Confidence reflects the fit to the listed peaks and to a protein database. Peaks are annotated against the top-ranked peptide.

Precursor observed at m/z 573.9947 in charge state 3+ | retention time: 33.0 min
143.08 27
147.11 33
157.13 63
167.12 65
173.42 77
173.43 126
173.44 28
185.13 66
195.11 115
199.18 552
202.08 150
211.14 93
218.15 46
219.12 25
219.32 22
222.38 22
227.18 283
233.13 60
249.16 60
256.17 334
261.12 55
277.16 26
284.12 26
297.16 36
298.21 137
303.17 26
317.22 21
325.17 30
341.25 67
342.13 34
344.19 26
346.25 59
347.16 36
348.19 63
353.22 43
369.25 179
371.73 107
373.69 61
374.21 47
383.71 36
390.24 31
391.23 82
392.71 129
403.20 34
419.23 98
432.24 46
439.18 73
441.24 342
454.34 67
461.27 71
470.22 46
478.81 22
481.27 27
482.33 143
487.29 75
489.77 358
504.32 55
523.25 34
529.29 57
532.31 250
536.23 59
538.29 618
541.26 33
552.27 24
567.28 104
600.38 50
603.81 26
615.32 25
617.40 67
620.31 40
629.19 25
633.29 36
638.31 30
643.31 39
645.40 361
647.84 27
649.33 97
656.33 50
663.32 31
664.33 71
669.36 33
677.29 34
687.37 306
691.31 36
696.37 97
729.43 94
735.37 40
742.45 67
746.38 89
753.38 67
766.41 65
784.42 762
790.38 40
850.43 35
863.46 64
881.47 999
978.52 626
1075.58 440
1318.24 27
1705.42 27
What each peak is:
- 147.11: y1 +K
- 218.15: y2 +A
- 346.25: y3 +K
- 461.27: y4 +D
- 687.37: y6 +PE
- 344.19: y6^2
- 784.42: y7 +P
- 392.71: y7^2
- 881.47: y8 +P
- 441.24: y8^2
- 978.52: y9 +P
- 489.77: y9^2
- 1075.58: y10 +P
- 538.29: y10^2
- 227.18: b2 +IL
- 298.21: b3 +A
- 369.25: b4 +A
- 482.33: b5 +L
- 645.40: b6 +Y
- 742.45: b7 +P
- 669.36: y6-H2O
- 766.41: y7-H2O
- 383.71: y7-H2O^2
- 863.46: y8-H2O
- 432.24: y8-H2O^2
- 529.29: y10-H2O^2
- 199.18: a2
- 341.25: a4
- 454.34: a5
- 617.40: a6
- 143.08: int. AA
- 157.13: int. LA-CO
- 167.12: int. PP-CO
- 185.13: int. LA
- 195.11: int. PP
- 233.13: int. YP-CO
- 249.16: int. LY-CO
- 256.17: int. LAA
- 261.12: int. YP
- 277.16: int. LY
- 342.13: int. PED
- 348.19: int. ALY
- 374.21: int. LYP
- 419.23: int. AALY
- 439.18: int. PPED
- 470.22: int. PEDK
- 536.23: int. PPPED
- 541.26: int. PEDKA
- 567.28: int. PPEDK
- 615.32: int. PPPPPE
- 633.29: int. PPPPED
- 638.31: int. PPEDKA
- 664.33: int. PPPEDK
ID: ILAALYPPPPPEDKAK, probability 0.99
Modified residues: none; Molecular formula: C82H130N18O22; Theoretical neutral mass: 1718.9607 Da; Precursor error: +0.9 ppm; Backbone bonds with an ion: 13 of 15; Order not fixed by the main ion series: P11-E12

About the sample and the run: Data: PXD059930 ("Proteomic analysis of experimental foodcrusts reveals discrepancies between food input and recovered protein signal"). The digesting enzyme was trypsin. The spectra come from Orbitrap Fusion, and fragmentation was by HCD.